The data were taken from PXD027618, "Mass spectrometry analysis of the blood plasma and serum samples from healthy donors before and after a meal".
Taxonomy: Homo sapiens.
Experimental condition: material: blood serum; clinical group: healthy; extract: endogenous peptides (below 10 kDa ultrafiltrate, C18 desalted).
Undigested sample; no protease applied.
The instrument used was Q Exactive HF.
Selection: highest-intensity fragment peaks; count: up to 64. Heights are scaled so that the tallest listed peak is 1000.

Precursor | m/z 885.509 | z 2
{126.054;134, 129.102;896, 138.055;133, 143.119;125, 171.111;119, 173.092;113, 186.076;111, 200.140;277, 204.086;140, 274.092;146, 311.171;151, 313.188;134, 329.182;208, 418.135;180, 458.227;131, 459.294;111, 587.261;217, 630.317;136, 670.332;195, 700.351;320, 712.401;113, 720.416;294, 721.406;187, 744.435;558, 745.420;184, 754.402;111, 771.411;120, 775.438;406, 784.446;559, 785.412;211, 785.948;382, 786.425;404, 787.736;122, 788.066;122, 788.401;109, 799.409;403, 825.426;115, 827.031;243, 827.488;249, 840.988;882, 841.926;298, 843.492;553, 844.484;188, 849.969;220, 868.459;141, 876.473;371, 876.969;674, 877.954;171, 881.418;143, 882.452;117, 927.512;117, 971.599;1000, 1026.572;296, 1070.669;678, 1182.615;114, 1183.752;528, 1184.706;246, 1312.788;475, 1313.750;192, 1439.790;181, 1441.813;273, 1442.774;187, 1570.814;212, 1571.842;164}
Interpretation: AKEEELVKVREKQLA (99%)
Chemical formula: C77H136N22O25
Calculated mass: 1769.0047 Da
Intensity explained: 52%
Bonds covered: 12 of 14
From protein: Myosin-9 (MYH9, P35579)
Neutral mass: 1769.003 Da
Residues whose order the peaks leave open: A1-K2, R10-E11
Annotated peaks: {"y8+": 971.599, "b14++": 840.988, "y9+": 1070.669, "b13++": 784.446, "y6+": 744.435, "y7+": 843.492, "y10+": 1183.752, "y11+": 1312.788, "b13-H2O++": 775.438, "b7+": 799.409, "y13++": 785.948, "b6+": 700.351, "b9+": 1026.572, "b12++": 720.416, "b2+": 200.140, "y12+": 1441.813, "b5+": 587.261, "b3+": 329.182, "b3-H2O+": 311.171, "y3-H2O+": 313.188, "b4+": 458.227, "b8+": 927.512, "y4+": 459.294}